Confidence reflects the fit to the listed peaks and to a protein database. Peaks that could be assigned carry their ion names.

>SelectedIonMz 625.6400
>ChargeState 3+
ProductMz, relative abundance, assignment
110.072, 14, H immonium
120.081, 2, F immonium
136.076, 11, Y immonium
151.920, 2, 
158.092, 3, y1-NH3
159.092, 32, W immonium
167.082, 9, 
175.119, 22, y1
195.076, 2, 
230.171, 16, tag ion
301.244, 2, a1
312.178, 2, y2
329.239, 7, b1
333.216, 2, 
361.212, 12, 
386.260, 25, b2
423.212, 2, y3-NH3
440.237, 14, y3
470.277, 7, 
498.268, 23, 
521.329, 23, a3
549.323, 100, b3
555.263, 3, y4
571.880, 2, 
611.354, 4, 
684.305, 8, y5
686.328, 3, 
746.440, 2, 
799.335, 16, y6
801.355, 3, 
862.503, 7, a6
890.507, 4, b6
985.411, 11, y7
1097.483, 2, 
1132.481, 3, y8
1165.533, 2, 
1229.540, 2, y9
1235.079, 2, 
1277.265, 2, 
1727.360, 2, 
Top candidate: (tmt)-VGYPPFWDEDQHR
Est. probability: 0.99
Other possibilities: nothing close
Precursor mass error: +1.7 ppm | Bonds covered: 12 of 12 | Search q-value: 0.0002 | Precursor neutral mass: 1873.898 Da | Cleavage: one end was not made by the enzyme | Residues the ladder does not order: none

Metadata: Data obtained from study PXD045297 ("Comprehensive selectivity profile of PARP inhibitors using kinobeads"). The sample under study is from Homo sapiens. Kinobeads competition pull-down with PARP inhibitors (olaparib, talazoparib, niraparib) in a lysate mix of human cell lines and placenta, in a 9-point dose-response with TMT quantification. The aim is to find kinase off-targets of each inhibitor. Lysate mix (HEK293, K-562, placenta, HepG2) incubated with kinobeads and inhibitor dose series (30 uM start, 5-fold dilution); TMT labelled, no offline fractionation, Orbitrap LC-MS/MS. Conditions of this sample: material: lysate mix of HEK293, K-562, HepG2 cells and placenta; method: kinobeads pull-down, TMT labelled. enzyme=trypsin.